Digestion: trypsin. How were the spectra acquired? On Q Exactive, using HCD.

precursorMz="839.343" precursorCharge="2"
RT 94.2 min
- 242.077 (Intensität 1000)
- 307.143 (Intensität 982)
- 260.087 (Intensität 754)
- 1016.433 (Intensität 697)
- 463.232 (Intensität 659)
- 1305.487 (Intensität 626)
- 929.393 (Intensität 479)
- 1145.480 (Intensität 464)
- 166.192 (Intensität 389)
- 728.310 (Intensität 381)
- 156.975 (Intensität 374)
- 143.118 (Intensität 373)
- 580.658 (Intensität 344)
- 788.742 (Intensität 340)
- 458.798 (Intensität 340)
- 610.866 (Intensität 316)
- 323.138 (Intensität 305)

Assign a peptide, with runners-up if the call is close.
DSGLC[+57.0215]ESTDSYGVC[+57.0215]K
Probability: 99%
Alternatives: -

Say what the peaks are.
242.077,b3-18
307.143,y2
260.087,b3
1016.433,y9
463.232,y4
929.393,y8
1145.480,y10